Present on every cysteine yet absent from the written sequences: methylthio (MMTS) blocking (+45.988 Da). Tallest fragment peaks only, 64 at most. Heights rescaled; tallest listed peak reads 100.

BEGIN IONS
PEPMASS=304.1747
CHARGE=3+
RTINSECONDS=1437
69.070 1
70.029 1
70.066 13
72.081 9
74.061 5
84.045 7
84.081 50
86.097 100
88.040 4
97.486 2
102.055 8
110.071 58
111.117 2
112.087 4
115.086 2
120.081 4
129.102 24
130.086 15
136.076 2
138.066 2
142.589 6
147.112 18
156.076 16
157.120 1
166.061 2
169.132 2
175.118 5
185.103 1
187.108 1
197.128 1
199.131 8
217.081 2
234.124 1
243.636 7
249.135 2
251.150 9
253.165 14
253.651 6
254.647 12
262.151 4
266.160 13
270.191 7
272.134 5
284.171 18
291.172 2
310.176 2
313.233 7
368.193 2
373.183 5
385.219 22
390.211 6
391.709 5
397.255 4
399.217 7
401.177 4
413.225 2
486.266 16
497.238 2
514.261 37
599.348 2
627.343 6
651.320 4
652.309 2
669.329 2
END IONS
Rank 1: LRDELHK
Assignment confidence: 0.99
Not ruled out: none in contention
Chemical formula: C39H67N13O12
Backbone bonds with an ion: 6 of 6
Assignments:
m/z 74.061: y1++
m/z 84.045: Imm-E-H2O
m/z 84.081: Imm-K-NH3
m/z 86.097: Imm-L/I
m/z 88.040: Imm-D
m/z 102.055: Imm-E
m/z 110.071: Imm-H
m/z 112.087: Imm-R-NH3
m/z 129.102: y1-H2O
m/z 130.086: y1-NH3
m/z 142.589: y2++
m/z 147.112: y1
m/z 199.131: y3++
m/z 251.150: LH internal
m/z 253.165: b2-NH3
m/z 254.647: y4-H2O++
m/z 266.160: y2-H2O
m/z 270.191: b2
m/z 272.134: RD internal
m/z 284.171: y2
m/z 368.193: b3-NH3
m/z 385.219: b3
m/z 390.211: y6-H2O++
m/z 397.255: y3
m/z 399.217: y6++
m/z 401.177: RDE internal
m/z 486.266: a4
m/z 497.238: b4-NH3
m/z 514.261: b4
m/z 599.348: a5
m/z 627.343: b5

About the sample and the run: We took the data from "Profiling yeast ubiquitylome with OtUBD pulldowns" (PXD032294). The biological material was derived from Saccharomyces cerevisiae. Sample details: material: whole cell lysate, affinity pulldown eluate; medium: YPD; time: mid-exponential phase. Proteolytic enzyme: trypsin. These spectra were measured on Q Exactive.